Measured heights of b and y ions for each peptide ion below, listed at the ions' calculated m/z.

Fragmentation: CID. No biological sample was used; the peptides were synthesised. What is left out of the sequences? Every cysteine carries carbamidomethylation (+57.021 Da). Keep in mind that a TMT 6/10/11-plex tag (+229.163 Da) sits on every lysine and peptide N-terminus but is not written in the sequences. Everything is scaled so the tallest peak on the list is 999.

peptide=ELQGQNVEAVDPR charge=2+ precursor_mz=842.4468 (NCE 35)
1412.722: 999 <b11>
272.172: 420 <y2>
1127.589: 40 <b8>
1297.695: 30 <b10>
557.304: 20 <y5>
600.355: 20 <b3>
785.415: 20 <y7>
998.547: 20 <b7>
359.213: 10 <b1>
472.297: 10 <b2>
899.458: 10 <y8>
1084.538: 10 <y10>
1198.627: 10 <b9>

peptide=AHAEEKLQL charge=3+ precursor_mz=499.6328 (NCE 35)
619.369: 999 <b7++>
562.827: 413 <b6++>
319.677: 172 <b4++>
384.198: 103 <b5++>
438.266: 103 <b2>
260.160: 69 <y2>
683.398: 69 <b8++>
730.502: 69 <y4>
255.155: 34 <b3++>
509.303: 34 <b3>
859.545: 34 <y5>

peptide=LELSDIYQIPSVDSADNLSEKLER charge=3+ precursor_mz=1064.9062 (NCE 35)
944.994: 999 <y15++>
787.440: 639 <b5>
1304.730: 619 <b9>
745.904: 509 <y11++>
900.524: 500 <b6>
609.356: 440 <y8++>
1191.646: 440 <b8>
1888.981: 330 <y15>
1203.639: 210 <y19++>
1147.097: 160 <y18++>
1509.800: 150 <b23++>
1361.211: 130 <y22++>
472.297: 120 <b2>
1001.536: 120 <y16++>
1217.705: 120 <y8>
1425.732: 110 <y23++>
1605.828: 110 <y12>
1702.910: 110 <b13>
1490.801: 100 <y11>
1976.006: 90 <b16>
672.413: 80 <b4>
585.381: 70 <b3>
1261.153: 70 <y20++>
1332.732: 70 <y9>
387.755: 60 <y4++>
990.578: 60 <y6>
803.418: 50 <y12++>
774.503: 40 <y4>
852.952: 40 <y13++>
1388.736: 40 <b21++>
343.254: 30 <b1>
666.870: 30 <y9++>
1403.769: 30 <y10>
495.793: 20 <y6++>
552.335: 20 <y7++>
702.388: 20 <y10++>
903.546: 20 <y5>
1445.279: 20 <b22++>
1587.883: 20 <b12>
1704.897: 20 <y13>
1791.929: 20 <y14>
417.246: 10 <y3>
896.468: 10 <y14++>
1103.662: 10 <y7>

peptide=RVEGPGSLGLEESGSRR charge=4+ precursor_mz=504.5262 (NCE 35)
598.353: 999 <b10++>
541.811: 821 <b9++>
614.382: 810 <b3>
281.656: 755 <y5++>
662.875: 744 <b11++>
346.178: 677 <y6++>
495.752: 466 <y9++>
727.396: 433 <b12++>
307.695: 344 <b3++>
456.759: 255 <b7++>
701.358: 255 <y14++>
448.900: 200 <y13+++>
624.321: 200 <y12++>
672.847: 178 <y13++>
552.294: 166 <y10++>
175.119: 122 <y1>
562.306: 111 <y5>
336.206: 100 <b4++>
595.810: 100 <y11++>
475.274: 89 <y4>
513.301: 89 <b8++>
410.699: 78 <y7++>
467.241: 67 <y8++>
193.639: 55 <b1++>
243.174: 55 <b2++>
413.243: 44 <b6++>
691.348: 44 <y6>
384.732: 33 <b5++>
418.252: 33 <y3>
485.340: 33 <b2>
815.413: 33 <y16++>
842.939: 33 <b15++>
238.140: 22 <y4++>
386.271: 22 <b1>
416.549: 22 <y12+++>
671.404: 22 <b4>
765.879: 22 <y15++>
770.912: 22 <b13++>
799.423: 22 <b14++>
912.510: 22 <b7>
1082.616: 22 <b9>
209.630: 11 <y3++>
331.220: 11 <y2>
397.542: 11 <y11+++>
820.391: 11 <y7>

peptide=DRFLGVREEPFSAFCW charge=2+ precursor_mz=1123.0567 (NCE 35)
950.962: 999 <y15++>
1021.012: 310 <b15++>
914.387: 140 <y7>
1073.642: 110 <b7>
940.996: 80 <b14++>
1331.727: 60 <b9>
917.541: 50 <b6>
1744.815: 50 <y14>
666.367: 40 <b9++>
867.462: 40 <b13++>
1202.684: 40 <b8>
1484.663: 40 <y12>
345.197: 30 <b1>
788.428: 30 <b11++>
1043.429: 30 <y8>
1328.573: 30 <y10>
1597.747: 30 <y13>
365.128: 20 <y2>
501.298: 20 <b2>
601.846: 20 <b8++>
761.451: 20 <b4>
817.334: 20 <y6>
818.472: 20 <b5>
831.944: 20 <b12++>
1427.641: 20 <y11>
1900.916: 20 <y15>
512.196: 10 <y3>
648.367: 10 <b3>
670.265: 10 <y5>
1428.780: 10 <b10>